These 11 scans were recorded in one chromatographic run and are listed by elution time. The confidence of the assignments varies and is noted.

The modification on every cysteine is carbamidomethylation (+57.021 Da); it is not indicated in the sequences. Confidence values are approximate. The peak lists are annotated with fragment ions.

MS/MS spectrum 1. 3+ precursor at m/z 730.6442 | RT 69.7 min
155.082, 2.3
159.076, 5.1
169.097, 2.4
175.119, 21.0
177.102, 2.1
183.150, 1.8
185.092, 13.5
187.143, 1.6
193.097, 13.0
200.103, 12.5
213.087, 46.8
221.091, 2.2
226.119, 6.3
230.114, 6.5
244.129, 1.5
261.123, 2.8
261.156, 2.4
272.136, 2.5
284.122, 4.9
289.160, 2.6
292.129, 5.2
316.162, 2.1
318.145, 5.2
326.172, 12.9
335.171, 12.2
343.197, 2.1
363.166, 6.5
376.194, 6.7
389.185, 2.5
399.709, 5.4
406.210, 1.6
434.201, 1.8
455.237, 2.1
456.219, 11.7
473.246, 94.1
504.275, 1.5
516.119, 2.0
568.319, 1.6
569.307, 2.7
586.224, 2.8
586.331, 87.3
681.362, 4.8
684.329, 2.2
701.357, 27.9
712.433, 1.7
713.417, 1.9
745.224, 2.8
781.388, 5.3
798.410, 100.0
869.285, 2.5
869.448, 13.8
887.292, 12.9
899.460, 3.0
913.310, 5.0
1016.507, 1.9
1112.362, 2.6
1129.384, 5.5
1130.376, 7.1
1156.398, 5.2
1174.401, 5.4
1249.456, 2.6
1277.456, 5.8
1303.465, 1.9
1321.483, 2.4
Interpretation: not identified

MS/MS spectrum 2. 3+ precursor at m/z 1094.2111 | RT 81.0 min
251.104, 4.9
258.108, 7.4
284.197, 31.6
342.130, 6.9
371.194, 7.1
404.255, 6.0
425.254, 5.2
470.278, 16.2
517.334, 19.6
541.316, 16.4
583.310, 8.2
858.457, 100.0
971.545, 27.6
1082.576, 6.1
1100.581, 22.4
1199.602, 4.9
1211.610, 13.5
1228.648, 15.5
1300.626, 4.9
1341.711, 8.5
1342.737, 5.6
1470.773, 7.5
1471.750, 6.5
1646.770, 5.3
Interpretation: none found
Seems to contain ions of: ALVWAGDSKGDVTMGASYEIQEIPEDLKEK (3+, m/z 1093.88): b3 284.197, b4 470.278, y4 517.334, b5 541.316, y7 858.457, y8 971.545, y9 1100.581, b12 1199.602, y10 1228.648, y12 1470.773

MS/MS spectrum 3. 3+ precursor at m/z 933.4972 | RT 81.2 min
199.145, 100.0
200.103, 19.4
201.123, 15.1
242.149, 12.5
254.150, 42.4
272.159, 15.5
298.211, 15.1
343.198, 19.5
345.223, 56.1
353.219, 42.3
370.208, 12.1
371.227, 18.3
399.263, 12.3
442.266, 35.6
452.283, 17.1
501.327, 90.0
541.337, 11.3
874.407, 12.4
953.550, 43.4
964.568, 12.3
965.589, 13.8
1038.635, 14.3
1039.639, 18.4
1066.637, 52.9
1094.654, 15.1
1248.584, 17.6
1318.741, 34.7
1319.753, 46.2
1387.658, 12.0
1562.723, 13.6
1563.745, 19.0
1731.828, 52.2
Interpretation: no peptide assigned

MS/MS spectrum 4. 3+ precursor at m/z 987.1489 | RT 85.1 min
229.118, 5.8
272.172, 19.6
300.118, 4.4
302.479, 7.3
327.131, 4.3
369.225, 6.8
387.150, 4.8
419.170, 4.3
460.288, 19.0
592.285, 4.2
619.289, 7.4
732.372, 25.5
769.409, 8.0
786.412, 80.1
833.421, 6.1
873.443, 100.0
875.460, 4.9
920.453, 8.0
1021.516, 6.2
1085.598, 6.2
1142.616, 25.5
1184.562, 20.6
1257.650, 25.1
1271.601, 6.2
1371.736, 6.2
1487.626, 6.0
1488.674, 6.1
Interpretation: not identified
Seems to contain ions of: RM[Oxidation]DSLLTSTYSSETLDGVLSPNDTLAR (3+, m/z 986.82): b3 419.170, y4 460.288, b5 619.289, b6 732.372, y7 786.412, b7 833.421, y8 873.443, b8 920.453, y10 1085.598, y11 1142.616, b10 1184.562, y12 1257.650, b11 1271.601

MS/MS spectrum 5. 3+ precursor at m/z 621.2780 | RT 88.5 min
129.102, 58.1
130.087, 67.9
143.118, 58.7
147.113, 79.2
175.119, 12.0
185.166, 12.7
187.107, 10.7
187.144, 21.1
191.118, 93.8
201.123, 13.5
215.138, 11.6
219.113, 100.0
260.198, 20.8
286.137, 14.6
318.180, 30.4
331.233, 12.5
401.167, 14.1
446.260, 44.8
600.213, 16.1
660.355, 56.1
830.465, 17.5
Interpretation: unidentified

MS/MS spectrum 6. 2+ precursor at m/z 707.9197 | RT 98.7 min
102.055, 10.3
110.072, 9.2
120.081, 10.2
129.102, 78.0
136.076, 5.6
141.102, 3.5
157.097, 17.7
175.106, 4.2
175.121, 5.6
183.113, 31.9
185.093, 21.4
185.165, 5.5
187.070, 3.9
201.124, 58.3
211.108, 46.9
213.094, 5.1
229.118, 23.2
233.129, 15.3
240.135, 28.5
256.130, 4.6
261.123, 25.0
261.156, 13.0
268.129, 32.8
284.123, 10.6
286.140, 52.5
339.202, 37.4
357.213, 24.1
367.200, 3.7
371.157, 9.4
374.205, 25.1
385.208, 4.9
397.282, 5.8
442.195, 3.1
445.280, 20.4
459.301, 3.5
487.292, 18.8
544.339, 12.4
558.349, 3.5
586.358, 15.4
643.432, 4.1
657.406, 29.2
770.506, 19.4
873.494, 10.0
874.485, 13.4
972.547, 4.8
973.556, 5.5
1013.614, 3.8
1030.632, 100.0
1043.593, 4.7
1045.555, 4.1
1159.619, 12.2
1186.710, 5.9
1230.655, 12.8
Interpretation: unidentified

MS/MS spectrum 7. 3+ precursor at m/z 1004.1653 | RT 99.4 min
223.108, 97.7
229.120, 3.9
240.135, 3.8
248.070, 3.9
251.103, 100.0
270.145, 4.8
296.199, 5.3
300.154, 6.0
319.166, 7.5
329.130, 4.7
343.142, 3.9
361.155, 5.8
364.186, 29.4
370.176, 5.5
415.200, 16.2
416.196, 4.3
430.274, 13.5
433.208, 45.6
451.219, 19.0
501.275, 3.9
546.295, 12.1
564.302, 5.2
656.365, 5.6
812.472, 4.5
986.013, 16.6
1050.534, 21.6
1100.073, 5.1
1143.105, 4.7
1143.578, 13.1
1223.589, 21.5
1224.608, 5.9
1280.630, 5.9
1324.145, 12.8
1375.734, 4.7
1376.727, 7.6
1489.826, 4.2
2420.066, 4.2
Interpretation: no peptide assigned
Seems to contain ions of: SYLSLCSVEGGMEIEELAVERPEALAR (3+, m/z 1003.50): b2 251.103, b3 364.186, y4 430.274, b4 451.219, b5 564.302, y7 812.472

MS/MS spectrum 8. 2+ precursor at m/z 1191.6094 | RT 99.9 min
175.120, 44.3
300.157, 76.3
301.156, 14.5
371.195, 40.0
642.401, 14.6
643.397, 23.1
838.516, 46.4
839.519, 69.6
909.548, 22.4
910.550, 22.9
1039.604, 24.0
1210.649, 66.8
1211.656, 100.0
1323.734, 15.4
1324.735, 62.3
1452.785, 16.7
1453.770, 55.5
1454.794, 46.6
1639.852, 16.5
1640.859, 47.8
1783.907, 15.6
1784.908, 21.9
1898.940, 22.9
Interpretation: unidentified
Seems to contain ions of: ALDALDGSWEIGDEAPVTGPIVR (2+, m/z 1191.11): y1 175.120, b3 300.157, b4 371.195, y8 838.516, y9 909.548, y12 1210.649, y13 1323.734

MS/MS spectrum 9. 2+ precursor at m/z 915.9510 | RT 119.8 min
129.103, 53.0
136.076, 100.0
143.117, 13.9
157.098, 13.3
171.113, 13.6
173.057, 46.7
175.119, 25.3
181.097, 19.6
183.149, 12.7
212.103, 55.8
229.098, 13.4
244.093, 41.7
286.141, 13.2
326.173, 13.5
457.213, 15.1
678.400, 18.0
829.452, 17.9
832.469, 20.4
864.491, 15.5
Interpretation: unknown

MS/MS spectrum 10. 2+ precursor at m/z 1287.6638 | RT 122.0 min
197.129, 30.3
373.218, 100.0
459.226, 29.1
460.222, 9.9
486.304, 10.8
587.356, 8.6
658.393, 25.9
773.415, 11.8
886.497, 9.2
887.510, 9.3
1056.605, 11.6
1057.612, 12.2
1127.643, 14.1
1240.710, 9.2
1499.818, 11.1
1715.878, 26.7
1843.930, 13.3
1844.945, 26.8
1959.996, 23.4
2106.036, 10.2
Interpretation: no peptide assigned
Seems to contain ions of: VATPVFDGASEEEIAGLLDATIPTR (2+, m/z 1286.66): y3 373.218, y4 486.304, y7 773.415, y8 886.497, y10 1056.605, y11 1127.643

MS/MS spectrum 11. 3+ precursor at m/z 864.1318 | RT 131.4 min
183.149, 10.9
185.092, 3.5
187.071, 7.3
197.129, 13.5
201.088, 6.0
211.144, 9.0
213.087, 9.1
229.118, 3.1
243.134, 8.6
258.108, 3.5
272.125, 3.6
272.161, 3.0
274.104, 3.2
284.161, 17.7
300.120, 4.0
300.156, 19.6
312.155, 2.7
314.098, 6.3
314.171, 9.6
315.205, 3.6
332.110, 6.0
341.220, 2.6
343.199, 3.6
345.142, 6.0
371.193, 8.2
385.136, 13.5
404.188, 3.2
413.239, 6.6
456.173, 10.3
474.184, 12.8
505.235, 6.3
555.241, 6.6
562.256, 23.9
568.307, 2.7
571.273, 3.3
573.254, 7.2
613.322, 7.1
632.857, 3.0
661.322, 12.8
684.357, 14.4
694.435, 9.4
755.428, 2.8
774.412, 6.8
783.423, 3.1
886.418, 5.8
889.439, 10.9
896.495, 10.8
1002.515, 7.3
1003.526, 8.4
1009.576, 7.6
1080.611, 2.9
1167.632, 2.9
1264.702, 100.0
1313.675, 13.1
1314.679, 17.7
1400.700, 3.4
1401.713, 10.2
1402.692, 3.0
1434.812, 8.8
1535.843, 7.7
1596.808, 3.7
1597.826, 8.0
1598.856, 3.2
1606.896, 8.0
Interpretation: unknown
Seems to contain ions of: DAILEAAVPLPVSPDVLDIVGTGGDR (3+, m/z 863.80): b2 187.071, b3 300.156, y4 404.188, b4 413.239, y5 505.235, y6 562.256, b6 613.322, y7 661.322, b7 684.357, y8 774.412, b8 783.423, y9 889.439, y10 1002.515, y13 1313.675, y14 1400.700

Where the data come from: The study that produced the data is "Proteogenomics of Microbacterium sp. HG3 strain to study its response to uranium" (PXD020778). The material is from Microbacterium sp. For digestion, trypsin was used. Acquired on Q Exactive HF.